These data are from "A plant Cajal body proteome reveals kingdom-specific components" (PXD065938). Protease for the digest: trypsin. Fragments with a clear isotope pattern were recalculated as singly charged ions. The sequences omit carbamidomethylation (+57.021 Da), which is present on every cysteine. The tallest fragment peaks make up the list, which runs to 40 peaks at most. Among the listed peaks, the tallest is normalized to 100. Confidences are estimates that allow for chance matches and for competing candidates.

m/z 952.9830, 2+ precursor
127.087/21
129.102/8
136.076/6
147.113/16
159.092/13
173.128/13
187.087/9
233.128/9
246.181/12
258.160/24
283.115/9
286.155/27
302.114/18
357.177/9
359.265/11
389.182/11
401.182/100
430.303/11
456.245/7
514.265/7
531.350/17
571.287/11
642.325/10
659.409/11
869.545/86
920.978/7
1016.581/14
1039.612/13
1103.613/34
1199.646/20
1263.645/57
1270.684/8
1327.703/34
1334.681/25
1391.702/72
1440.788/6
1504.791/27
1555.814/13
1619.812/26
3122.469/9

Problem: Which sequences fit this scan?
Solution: VWDLGACSM[+15.9949]PLQTALVK
Est. probability: 0.99

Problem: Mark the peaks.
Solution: 129.102 (y1-18) | 147.113 (y1) | 159.092 (immonium W) | 246.181 (y2) | 258.160 (a2) | 286.155 (b2) | 302.114 (internal WD) | 357.177 (internal DLGA) | 359.265 (y3) | 401.182 (b3) | 430.303 (y4) | 514.265 (b4) | 531.350 (y5) | 571.287 (b5) | 642.325 (b6) | 659.409 (y6) | 869.545 (y8) | 1016.581 (y9) | 1039.612 (y10-64) | 1103.613 (y10) | 1199.646 (y11-64) | 1263.645 (y11) | 1270.684 (y12-64) | 1327.703 (y13-64) | 1334.681 (y12) | 1391.702 (y13) | 1440.788 (y14-64) | 1504.791 (y14) | 1555.814 (y15-64) | 1619.812 (y15)